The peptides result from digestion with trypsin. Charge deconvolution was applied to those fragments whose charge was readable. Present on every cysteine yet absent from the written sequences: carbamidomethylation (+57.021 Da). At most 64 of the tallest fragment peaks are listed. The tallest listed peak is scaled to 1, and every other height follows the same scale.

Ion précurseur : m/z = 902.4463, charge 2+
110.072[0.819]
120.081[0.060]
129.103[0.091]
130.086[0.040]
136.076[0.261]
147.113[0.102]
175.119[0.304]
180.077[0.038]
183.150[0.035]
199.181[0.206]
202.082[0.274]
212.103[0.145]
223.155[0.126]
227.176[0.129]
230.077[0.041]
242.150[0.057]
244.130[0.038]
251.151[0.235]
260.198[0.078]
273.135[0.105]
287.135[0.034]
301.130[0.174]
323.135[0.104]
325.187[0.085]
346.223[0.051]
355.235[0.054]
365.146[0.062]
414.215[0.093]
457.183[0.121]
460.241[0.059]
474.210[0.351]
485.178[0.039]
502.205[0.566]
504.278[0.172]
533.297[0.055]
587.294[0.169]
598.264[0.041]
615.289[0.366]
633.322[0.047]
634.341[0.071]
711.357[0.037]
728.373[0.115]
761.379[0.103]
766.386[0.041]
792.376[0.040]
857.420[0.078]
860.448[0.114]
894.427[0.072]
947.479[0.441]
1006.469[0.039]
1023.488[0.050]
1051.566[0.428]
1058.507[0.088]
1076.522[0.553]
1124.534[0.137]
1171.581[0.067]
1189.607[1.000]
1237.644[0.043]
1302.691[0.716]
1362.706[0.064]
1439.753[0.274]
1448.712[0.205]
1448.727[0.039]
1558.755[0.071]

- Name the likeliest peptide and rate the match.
  SNYHLLESVQESLER (0.99)

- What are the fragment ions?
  [(175.119, "y1+"), (504.278, "y4+"), (633.322, "y5+"), (761.379, "y6+"), (860.448, "y7+"), (947.479, "y8+"), (1076.522, "y9+"), (1189.607, "y10+"), (1302.691, "y11+"), (1439.753, "y12+"), (202.082, "b2+"), (365.146, "b3+"), (502.205, "b4+"), (615.289, "b5+"), (728.373, "b6+"), (857.420, "b7+"), (1171.581, "b10+"), (287.135, "y2-NH3+"), (1058.507, "y9-H2O+"), (485.178, "b4-NH3+"), (598.264, "b5-NH3+"), (474.210, "a4+"), (587.294, "a5+"), (199.181, "int(LL-CO)"), (223.155, "int(HL-CO)"), (227.176, "int(LL)"), (251.151, "int(HL)"), (273.135, "int(YH-CO)"), (301.130, "int(YH)"), (414.215, "int(YHL)"), (110.072, "immonium H"), (136.076, "immonium Y")]

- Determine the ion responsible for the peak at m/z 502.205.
  The ion observed at m/z 502.205 is b4+. It represents the first 4 residues (SNYH), charge 1+.